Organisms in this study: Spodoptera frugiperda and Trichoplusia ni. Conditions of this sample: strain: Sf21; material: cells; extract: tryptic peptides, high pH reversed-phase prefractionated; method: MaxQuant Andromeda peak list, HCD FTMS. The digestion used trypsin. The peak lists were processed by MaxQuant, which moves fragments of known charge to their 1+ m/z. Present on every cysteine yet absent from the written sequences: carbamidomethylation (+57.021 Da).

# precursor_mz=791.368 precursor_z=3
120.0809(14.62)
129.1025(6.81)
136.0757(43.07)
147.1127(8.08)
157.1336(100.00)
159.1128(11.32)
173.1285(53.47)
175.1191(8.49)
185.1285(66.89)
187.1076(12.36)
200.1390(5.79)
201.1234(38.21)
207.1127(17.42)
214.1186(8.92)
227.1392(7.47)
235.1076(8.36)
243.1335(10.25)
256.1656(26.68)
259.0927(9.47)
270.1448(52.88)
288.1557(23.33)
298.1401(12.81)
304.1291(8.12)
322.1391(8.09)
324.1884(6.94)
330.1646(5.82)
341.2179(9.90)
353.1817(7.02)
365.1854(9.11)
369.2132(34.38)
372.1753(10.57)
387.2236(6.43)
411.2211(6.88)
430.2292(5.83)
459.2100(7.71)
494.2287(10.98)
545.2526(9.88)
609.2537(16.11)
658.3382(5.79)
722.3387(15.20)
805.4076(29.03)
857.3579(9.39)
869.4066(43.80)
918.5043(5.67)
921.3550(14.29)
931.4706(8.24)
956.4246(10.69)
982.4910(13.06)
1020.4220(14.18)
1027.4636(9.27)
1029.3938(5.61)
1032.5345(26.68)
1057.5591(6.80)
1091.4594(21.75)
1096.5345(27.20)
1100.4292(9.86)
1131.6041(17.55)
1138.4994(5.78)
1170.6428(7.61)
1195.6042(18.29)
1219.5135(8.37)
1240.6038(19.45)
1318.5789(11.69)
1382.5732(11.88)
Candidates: {"AIAYSLEELYQAVENM[+15.9949]CSHK": "fairly confident, 90%"}
Elemental formula: C102H158N26O35S2; Intensity explained: 37%; Cleavages seen: 8 of 19; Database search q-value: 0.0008; Measured neutral mass: 2371.082 Da
Interpreted peaks:
  129.1025 y1-H2O
  136.0757 imm(Y)
  147.1127 y1
  157.1336 a2
  185.1285 b2
  256.1656 b3
  304.1291 internal AYS-H2O
  322.1391 internal AYS
  330.1646 internal SLE
  372.1753 internal LEE
  459.2100 internal SLEE
  857.3579 y7-CH4SO
  921.3550 y7
  956.4246 y8-CH4SO
  1020.4220 y8
  1027.4636 y9-CH4SO
  1091.4594 y9
  1219.5135 y10
  1318.5789 y11-CH4SO
  1382.5732 y11